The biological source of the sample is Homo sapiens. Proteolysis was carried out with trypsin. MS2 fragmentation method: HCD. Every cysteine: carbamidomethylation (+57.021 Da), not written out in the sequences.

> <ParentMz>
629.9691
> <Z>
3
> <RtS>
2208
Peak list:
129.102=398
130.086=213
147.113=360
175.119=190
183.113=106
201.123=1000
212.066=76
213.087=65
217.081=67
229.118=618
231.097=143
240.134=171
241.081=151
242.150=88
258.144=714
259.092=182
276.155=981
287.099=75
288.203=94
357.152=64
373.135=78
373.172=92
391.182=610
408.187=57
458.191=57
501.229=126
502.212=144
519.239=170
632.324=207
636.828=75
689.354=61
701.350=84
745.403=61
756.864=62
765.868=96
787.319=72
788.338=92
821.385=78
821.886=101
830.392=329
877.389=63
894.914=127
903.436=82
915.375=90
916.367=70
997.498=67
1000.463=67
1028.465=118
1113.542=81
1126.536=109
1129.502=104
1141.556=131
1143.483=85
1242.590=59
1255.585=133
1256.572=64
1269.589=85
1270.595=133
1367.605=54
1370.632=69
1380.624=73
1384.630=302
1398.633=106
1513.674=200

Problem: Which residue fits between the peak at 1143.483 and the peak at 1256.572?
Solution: The interval measures 113.089 and matches leucine or isoleucine (L/I), residue mass 113.084.

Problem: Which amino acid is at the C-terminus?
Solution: Lysine, written K.

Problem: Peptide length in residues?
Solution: The peptide is 15 residues long.

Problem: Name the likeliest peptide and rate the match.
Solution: VEEEEERNQILQN(+0.98)EK 99%

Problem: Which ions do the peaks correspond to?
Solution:
y1-H2O	129.10
y1-NH3	130.09
y1	147.11
a2	201.12
b2	229.12
int EE-CO	231.10
int EE-H2O	241.08
int QI	242.15
y2-H2O	258.14
int EE	259.09
y2	276.16
int QN(+0.98)E	373.14
y3-H2O	373.17
y3	391.18
y4-H2O	501.23
y4-NH3	502.21
y4	519.24
y5	632.32
y10 2+	636.83
y11 2+	701.35
y6	745.40
y12-H2O 2+	756.86
y12 2+	765.87
y13-H2O 2+	821.39
y13-NH3 2+	821.89
y13 2+	830.39
y14 2+	894.91
b9	1143.48
b10	1256.57

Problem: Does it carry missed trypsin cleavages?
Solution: 1 found, after R7.

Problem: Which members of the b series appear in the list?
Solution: b2, b9 and b10.

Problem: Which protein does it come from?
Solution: Myosin-10 (MYH10, P35580), residues 931 to 945.

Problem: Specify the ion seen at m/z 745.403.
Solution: That peak, m/z 745.403, is y6: the last 6 residues (ILQNEK), charge 1+.